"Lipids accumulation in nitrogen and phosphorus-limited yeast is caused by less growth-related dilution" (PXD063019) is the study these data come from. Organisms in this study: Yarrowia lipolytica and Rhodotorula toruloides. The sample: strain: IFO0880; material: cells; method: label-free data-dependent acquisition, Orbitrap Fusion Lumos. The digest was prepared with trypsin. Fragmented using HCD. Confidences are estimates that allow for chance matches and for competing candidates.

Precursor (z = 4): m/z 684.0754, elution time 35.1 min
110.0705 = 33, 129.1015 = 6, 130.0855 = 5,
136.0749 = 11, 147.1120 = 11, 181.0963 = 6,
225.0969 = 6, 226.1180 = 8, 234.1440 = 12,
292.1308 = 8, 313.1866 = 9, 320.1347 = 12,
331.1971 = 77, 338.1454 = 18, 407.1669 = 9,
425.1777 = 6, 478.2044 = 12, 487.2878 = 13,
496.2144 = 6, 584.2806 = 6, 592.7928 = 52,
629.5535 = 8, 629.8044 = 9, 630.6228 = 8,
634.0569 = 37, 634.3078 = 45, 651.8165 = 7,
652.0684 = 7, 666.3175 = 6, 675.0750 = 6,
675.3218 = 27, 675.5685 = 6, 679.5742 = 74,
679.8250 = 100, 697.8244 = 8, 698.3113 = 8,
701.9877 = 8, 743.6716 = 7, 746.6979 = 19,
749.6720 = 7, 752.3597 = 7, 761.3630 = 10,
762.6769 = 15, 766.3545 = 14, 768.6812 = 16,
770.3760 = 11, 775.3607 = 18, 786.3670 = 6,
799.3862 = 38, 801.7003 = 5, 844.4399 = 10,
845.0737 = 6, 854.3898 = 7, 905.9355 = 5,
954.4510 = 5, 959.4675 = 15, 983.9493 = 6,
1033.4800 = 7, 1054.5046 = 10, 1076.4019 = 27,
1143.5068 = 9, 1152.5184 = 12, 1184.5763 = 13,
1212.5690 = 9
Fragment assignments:
y1	147.1120
y2	234.1440
y3	331.1971
y5	487.2878
y8	844.4399
y9	959.4675
y11	1184.5763
y11 2+	592.7928
y17 2+	905.9355
y21 3+	746.6979
y22 3+	770.3760
y23 3+	799.3862
y24 3+	845.0737
y24 4+	634.0569
y25 4+	651.8165
b3	338.1454
b4	425.1777
b5	496.2144
b15 2+	775.3607
b18 3+	630.6228
b21 3+	749.6720
b22 2+	1152.5184
b22 3+	768.6812
b23 3+	801.7003
y1-H2O	129.1015
y1-NH3	130.0855
y3-H2O	313.1866
y11-NH3 2+	584.2806
b3-H2O	320.1347
b4-H2O	407.1669
b5-H2O	478.2044
b14-H2O 2+	697.8244
b14-NH3 2+	698.3113
b15-H2O 2+	766.3545
b22-H2O 2+	1143.5068
prec-H2O 4+	679.5742
prec-NH3 4+	679.8250
internal-HS	225.0969
internal-PQ	226.1180
immonium H	110.0705
y24 4+ 13C	634.3078
y25 4+ 13C	652.0684
Plausible peptides:
1. EAHSAPSSRPGSTFHPQDELDGVPSK 99%
Mass error: -2.4 ppm; Bond coverage: 14 of 25; From protein: BY PROTMAP: gi|472581777|gb|EMS19492.1| MFS transporter, sugar:H+ symporter [Rhodosporidium toruloides NP11] gi|647402513|emb|CDR48746.1| RHTO0S20e00496g1_1 [Rhodosporidium toruloides] (FGENESH: predicted gene_15.18, A0A0K3CUF1); Species: Rhodotorula toruloides; Neutral mass: 2732.272 Da; Order taken from the database: P6-R9, P10-H15, P16-Q17, E19-D21